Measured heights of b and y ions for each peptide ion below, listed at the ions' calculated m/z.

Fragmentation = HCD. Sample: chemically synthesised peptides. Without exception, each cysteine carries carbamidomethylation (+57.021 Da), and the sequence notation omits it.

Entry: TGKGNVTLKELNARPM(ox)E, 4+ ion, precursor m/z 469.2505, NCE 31
148.060 79 y1+
159.076 13 b2+
229.622 3 b5++
279.156 8 b6++
287.171 11 b3+
295.096 14 y2+
329.680 25 b7++
344.193 11 b4+
381.224 4 b11+++
386.222 2 b8++
392.149 62 y3+
419.238 4 b12+++
450.269 4 b9++
458.236 100 b5+
494.951 97 b14+++
514.790 35 b10++
527.302 17 b15+++
548.250 23 y4+
552.279 53 y9++
557.304 71 b6+
571.332 26 b11++
572.642 5 y15+++
576.314 48 b16+++
591.649 24 y16+++
608.821 39 y10++
619.287 39 y5+
628.354 13 b12++
658.352 14 b7+
659.345 42 y11++
663.872 3 b13++
708.879 3 y12++
733.330 23 y6+
741.923 2 b14++
771.436 12 b8+
794.412 10 y14++
846.414 18 y7+
899.531 2 b9+
975.456 23 y8+
1103.551 4 y9+

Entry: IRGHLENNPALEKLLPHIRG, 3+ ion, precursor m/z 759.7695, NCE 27
467.303 15 y8++
467.746 42 b8++
516.273 23 b9++
551.791 42 b10++
579.336 100 y5+
608.333 23 b11++
672.411 12 y12++
672.855 27 b12++
692.420 38 y6+
706.399 12 b6+
736.902 35 b13++
793.444 62 b14++
805.504 46 y7+
820.442 12 b7+
849.986 46 b15++
933.599 15 y8+
934.485 23 b8+
1023.584 15 b18++
1062.642 23 y9+
1102.575 15 b10+
1175.726 19 y10+
1215.659 15 b11+
1344.702 12 b12+

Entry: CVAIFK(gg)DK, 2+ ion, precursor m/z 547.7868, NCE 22
147.113 3 y1+
260.106 51 b2+
262.140 2 y2+
331.143 34 b3+
418.237 1 y6++
444.228 15 b4+
504.278 11 y3+
591.296 3 b5+
651.346 48 y4+
764.430 29 y5+
835.467 100 y6+
934.536 3 y7+
948.461 2 b7+

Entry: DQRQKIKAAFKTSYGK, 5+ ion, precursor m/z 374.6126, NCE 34
147.113 54 y1+
184.102 2 y3++
200.601 2 b3++
204.134 100 y2+
227.618 2 y4++
244.093 6 b2+
278.142 2 y5++
323.526 5 b8+++
328.677 3 b5++
342.190 12 y6++
347.205 4 b9+++
367.198 43 y3+
385.219 11 b6++
400.194 8 b3+
405.236 2 y11+++
415.724 15 y7++
449.267 7 b7++
451.243 13 y8++
454.230 36 y4+
472.609 2 b12+++
484.785 4 b8++
486.761 8 y9++
520.304 5 b9++
528.253 5 b4+
550.809 5 y10++
555.277 36 y5+
585.341 2 y15+++
593.838 4 b10++
656.347 9 b5+
683.372 13 y6+
769.432 4 b6+
830.441 3 y7+

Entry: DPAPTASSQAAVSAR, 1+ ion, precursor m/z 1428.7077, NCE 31
175.119 1 y1+
926.421 1 b10+
997.458 1 b11+
1096.527 1 b12+
1145.591 1 y12+
1216.628 2 y13+
1313.681 100 y14+

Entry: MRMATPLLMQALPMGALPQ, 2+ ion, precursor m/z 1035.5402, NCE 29
147.076 10 y1+
244.129 100 y2+
357.213 11 y3+
587.301 6 b10++
591.274 9 b5+
622.819 20 b11++
679.361 7 b12++
713.365 22 y7+
801.411 8 b7+
821.919 5 b15++
826.449 7 y8+
857.437 15 b16++
913.979 3 b17++
914.495 15 b8+
1045.536 8 b9+
1173.594 7 b10+
1244.631 12 b11+
1357.715 79 b12+
1585.808 6 b14+
1713.867 9 b16+
1826.951 46 b17+

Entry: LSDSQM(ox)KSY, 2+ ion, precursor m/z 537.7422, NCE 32
182.081 25 y1+
201.123 43 b2+
269.113 15 y2+
316.150 8 b3+
380.171 3 y6++
397.208 25 y3+
403.182 3 b4+
437.684 1 y7++
447.205 2 b8++
481.200 2 y8++
531.241 4 b5+
544.244 24 y4+
672.302 7 y5+
678.276 4 b6+
759.334 39 y6+
806.371 6 b7+
874.361 65 y7+
893.403 12 b8+
961.393 100 y8+

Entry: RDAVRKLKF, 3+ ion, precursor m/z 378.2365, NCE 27
166.086 36 y1+
272.135 8 b2+
294.181 3 y2+
299.675 3 b5++
343.172 3 b3+
363.722 13 b6++
420.264 13 b7++
431.287 5 y7++
484.312 100 b8++

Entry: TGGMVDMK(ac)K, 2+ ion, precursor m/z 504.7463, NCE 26
147.113 11 y1+
159.076 44 b2+
216.098 57 b3+
317.218 15 y2+
331.681 4 y5++
347.138 23 b4+
397.201 5 y6++
425.712 4 y7++
446.207 9 b5+
448.259 22 y3+
454.222 5 y8++
561.234 3 b6+
563.286 79 y4+
662.354 100 y5+
692.274 1 b7+
793.395 21 y6+
850.416 62 y7+
862.380 2 b8+
907.438 39 y8+

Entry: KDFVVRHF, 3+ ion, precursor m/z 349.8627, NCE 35
166.086 43 y1+
244.129 6 b2+
279.661 8 y4++
303.145 33 y2+
329.195 19 y5++
391.198 6 b3+
402.729 13 y6++
441.751 1 b7++
459.246 37 y3+
460.243 19 y7++
490.266 2 b4+
558.315 100 y4+
589.334 3 b5+
657.383 78 y5+
745.436 2 b6+
804.452 3 y6+